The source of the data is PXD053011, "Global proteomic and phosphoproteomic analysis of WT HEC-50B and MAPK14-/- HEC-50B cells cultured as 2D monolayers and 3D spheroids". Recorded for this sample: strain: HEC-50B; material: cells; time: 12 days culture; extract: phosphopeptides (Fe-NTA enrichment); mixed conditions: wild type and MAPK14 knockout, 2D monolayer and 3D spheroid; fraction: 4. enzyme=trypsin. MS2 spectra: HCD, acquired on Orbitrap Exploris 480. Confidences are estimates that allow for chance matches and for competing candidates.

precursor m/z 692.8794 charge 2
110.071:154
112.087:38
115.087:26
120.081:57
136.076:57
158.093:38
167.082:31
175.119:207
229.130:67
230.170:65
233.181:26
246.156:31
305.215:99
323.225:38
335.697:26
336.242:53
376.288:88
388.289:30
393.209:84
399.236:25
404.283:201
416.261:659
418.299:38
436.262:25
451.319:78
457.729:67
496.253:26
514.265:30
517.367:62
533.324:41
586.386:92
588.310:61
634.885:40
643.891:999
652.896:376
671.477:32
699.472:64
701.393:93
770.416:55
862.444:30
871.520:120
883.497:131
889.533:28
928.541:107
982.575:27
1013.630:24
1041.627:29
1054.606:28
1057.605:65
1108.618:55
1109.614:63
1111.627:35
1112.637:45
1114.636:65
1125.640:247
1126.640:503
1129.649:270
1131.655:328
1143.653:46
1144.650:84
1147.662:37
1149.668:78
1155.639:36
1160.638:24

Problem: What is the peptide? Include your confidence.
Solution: [TMTpro]-VLS[Phospho]IGDGIAR [near certain]

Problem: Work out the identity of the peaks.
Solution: 175.119 y1, 246.156 y2, 416.261 y4, 588.310 y6, 701.393 y7, 404.283 b1, 517.367 b2, 158.093 y1-NH3, 229.130 y2-NH3, 399.236 y4-NH3, 514.265 y5-NH3, 770.416 y8-H3PO4, 883.497 y9-H3PO4, 586.386 b3-H3PO4, 699.472 b4-H3PO4, 871.520 b6-H3PO4, 928.541 b7-H3PO4, 1041.627 b8-H3PO4, 376.288 a1, 643.891 prec-H3PO4^2+, 112.087 imm R-NH3, 305.215 intact tag

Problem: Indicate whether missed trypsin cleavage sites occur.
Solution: None present.

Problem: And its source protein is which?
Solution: ATP synthase F(1) complex subunit alpha, mitochondrial (ATP5F1A, P25705), residues 74 to 83.